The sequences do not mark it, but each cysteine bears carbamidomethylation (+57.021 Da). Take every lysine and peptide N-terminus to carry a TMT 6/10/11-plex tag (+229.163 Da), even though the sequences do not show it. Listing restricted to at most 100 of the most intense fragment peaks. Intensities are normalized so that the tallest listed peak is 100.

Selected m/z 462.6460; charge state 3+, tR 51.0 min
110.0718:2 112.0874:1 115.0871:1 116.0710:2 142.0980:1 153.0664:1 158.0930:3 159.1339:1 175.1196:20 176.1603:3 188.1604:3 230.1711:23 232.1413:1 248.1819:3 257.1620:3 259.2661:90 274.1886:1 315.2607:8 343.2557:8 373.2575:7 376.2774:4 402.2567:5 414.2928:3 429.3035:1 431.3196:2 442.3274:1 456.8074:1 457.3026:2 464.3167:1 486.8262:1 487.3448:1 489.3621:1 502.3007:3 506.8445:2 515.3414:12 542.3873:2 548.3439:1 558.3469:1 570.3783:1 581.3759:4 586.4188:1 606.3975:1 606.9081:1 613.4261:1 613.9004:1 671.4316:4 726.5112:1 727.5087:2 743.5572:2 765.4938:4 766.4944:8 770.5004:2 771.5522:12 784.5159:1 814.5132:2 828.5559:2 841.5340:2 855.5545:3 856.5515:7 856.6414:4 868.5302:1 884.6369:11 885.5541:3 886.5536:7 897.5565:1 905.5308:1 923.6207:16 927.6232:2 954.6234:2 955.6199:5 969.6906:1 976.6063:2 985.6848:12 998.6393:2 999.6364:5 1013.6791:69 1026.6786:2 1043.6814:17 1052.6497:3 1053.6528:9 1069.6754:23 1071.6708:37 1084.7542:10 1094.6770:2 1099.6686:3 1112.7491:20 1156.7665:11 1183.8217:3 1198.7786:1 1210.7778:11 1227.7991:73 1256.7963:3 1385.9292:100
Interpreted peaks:
m/z 175.1196: y1 +R
m/z 274.1886: y2 +V
m/z 373.2575: y3 +V
m/z 502.3007: y4 +E
m/z 486.8262: y6 2+ +KI
m/z 1043.6814: y7 +A
m/z 343.2557: b1 +I
m/z 414.2928: b2 +A
m/z 771.5522: b3 +K
m/z 884.6369: b4 +I
m/z 1013.6791: b5 +E
m/z 1112.7491: b6 +V
m/z 158.0930: y1-NH3
m/z 257.1620: y2-NH3
m/z 955.6199: y6-NH3
m/z 315.2607: a1
m/z 743.5572: a3
m/z 856.6414: a4
m/z 985.6848: a5
m/z 1084.7542: a6
m/z 1385.9292: prec
m/z 542.3873: internal AKI
m/z 671.4316: internal AKIE
m/z 112.0874: immonium R-NH3
m/z 230.1711: whole tag
Peptide: IAKIEVVR, probability 99%
Modifications: only the fixed ones
Calculated mass: 1384.9172 Da
Mass error: -0.7 ppm
Intensity explained: 46%
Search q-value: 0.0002
Protein: Large ribosomal subunit protein bL19 (rplS, O31742)
Residues: 81-88
Taxon: Bacillus subtilis

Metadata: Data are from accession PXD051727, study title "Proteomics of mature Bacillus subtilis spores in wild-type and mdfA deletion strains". Sample species: Bacillus subtilis PY79. Experimental condition: strain: PY79; material: mature spores; extract: high pH reversed-phase peptide fraction; fraction: 7. The protein sample was treated with trypsin for digestion. The instrument used was Orbitrap Fusion.